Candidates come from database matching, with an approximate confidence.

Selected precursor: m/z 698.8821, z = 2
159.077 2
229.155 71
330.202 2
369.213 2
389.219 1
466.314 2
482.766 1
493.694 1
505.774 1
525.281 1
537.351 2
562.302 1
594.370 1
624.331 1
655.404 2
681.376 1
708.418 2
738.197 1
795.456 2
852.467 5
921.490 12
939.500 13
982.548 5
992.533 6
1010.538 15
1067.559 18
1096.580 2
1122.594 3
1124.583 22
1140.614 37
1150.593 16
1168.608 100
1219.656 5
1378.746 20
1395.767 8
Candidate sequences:
  RPVLAGGGSGSAGTPL: 99%
Modifications: none | Elemental formula: C59H101N19O20 | Monoisotopic mass: 1395.7470 Da | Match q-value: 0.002 | Source protein: Coiled-coil domain-containing protein 28B (CCDC28B, Q9BUN5) | Protein positions: 62-77
Peak annotations: 159.08 is internal SA | 229.16 is y(2) | 330.20 is y(3) | 369.21 is y(4)-H2O | 389.22 is b(9)-H2O^2 | 466.31 is b(4) | 505.77 is b(12)^2 | 525.28 is b(13)-H2O^2 | 537.35 is b(5) | 594.37 is b(6) | 624.33 is b(15)-H2O^2 | 708.42 is b(8) | 852.47 is b(10) | 921.49 is b(11)-H2O | 939.50 is b(11) | 982.55 is a(12) | 992.53 is b(12)-H2O | 1010.54 is b(12) | 1067.56 is b(13) | 1140.61 is a(14) | 1150.59 is b(14)-H2O | 1168.61 is b(14)

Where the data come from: The sample was taken from Homo sapiens. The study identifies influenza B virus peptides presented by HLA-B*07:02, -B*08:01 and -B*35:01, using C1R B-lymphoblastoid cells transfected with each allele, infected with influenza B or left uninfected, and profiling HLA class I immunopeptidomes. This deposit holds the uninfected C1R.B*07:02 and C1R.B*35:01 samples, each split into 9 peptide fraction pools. Sample conditions: strain: C1R.B*07:02; material: B-lymphoblastoid cells; genotype: transfected with HLA-B*07:02; treatment: uninfected; extract: HLA class I peptides immunopurified with W6/32 antibody; fraction: pool 4. Measurement was carried out with no protease digestion. Spectrometer: Q Exactive.